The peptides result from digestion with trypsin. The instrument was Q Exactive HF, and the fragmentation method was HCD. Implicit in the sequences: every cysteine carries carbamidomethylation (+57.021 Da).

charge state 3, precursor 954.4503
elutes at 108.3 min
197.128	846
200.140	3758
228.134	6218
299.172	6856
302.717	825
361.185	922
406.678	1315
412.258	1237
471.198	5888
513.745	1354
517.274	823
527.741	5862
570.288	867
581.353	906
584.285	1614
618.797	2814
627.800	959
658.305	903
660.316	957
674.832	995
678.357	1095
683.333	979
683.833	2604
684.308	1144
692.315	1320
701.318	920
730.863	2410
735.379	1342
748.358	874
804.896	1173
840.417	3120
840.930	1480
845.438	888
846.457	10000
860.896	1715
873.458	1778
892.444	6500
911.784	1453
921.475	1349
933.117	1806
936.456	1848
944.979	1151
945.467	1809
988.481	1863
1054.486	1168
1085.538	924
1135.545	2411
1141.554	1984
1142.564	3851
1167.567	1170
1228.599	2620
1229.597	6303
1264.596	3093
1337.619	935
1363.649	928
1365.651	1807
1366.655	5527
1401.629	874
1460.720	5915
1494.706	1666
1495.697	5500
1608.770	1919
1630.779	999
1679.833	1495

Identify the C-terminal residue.
That is arginine (R).

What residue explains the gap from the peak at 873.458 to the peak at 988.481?
The residue mass of aspartate (D) is 115.027, which matches the gap of 115.023.

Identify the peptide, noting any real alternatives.
M(+15.99)NREHQELLSM(+15.99)PVEFDYEHGLVR (0.99)

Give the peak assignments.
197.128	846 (?)
200.140	3758 (?)
228.134	6218 (?)
299.172	6856 (?)
302.717	825 (?)
361.185	922 (?)
406.678	1315 (b6 2+)
412.258	1237 (?)
471.198	5888 (b7 2+)
513.745	1354 (?)
517.274	823 (?)
527.741	5862 (b8 2+)
570.288	867 (?)
581.353	906 (y5)
584.285	1614 (b9 2+)
618.797	2814 (b10-H2O 2+)
627.800	959 (b10 2+)
658.305	903 (?)
660.316	957 (?)
674.832	995 (?)
678.357	1095 (?)
683.333	979 (?)
683.833	2604 (?)
684.308	1144 (?)
692.315	1320 (b11-H2O 2+)
701.318	920 (b11 2+)
730.863	2410 (y12 2+)
735.379	1342 (?)
748.358	874 (?)
804.896	1173 (?)
840.417	3120 (?)
840.930	1480 (?)
845.438	888 (?)
846.457	10000 (?)
860.896	1715 (?)
873.458	1778 (y7)
892.444	6500 (?)
911.784	1453 (?)
921.475	1349 (?)
933.117	1806 (prec-CH4SO 3+)
936.456	1848 (?)
944.979	1151 (?)
945.467	1809 (?)
988.481	1863 (y8)
1054.486	1168 (?)
1085.538	924 (?)
1135.545	2411 (?)
1141.554	1984 (?)
1142.564	3851 (?)
1167.567	1170 (b9)
1228.599	2620 (?)
1229.597	6303 (?)
1264.596	3093 (y10)
1337.619	935 (?)
1363.649	928 (?)
1365.651	1807 (?)
1366.655	5527 (?)
1401.629	874 (b11)
1460.720	5915 (y12)
1494.706	1666 (?)
1495.697	5500 (?)
1608.770	1919 (?)
1630.779	999 (y14-CH4SO)
1679.833	1495 (?)